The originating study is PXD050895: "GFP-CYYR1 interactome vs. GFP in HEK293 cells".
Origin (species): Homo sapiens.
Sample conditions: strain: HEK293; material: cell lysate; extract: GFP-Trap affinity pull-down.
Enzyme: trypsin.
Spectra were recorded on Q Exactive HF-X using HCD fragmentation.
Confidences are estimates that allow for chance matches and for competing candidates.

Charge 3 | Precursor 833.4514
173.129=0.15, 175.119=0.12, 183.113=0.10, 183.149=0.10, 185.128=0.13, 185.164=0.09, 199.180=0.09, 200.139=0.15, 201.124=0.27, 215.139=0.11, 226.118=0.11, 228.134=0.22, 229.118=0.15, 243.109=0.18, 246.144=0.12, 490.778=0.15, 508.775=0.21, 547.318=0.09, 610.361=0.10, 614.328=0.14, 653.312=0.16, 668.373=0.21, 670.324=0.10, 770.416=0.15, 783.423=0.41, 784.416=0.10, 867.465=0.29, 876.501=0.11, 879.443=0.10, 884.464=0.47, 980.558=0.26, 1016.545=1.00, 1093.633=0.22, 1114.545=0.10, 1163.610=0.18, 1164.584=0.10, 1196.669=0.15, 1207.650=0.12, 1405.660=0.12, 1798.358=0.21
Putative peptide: LSQERPGVLLNQFPCENLLTVK
Confidence in the match: fairly confident
Formula: C111H184N30O33S | Calculated mass: 2497.3363 Da | Matched intensity: 55% | Bonds covered: 7 of 21 | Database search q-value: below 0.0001 | Source protein: Tubulin--tyrosine ligase-like protein 12 (TTLL12, Q14166) | Location: 347-368 | Neutral mass: 2497.332 Da | Order taken from the database: L1-S2, Q3-R5, P6-V8, N11-Q12, P14-K22
Marked peaks:
1016.545 → y9
508.775 → y9 2+
1163.610 → y10
201.124 → b2
614.328 → b5
867.465 → b8
980.558 → b9
490.778 → b9 2+
1093.633 → b10
547.318 → b10 2+
668.373 → b12 2+
183.113 → b2-H2O
173.129 → a2
200.139 → internal LN-CO
215.139 → internal LT
228.134 → internal LN
243.109 → internal NQ
670.324 → internal PCENLL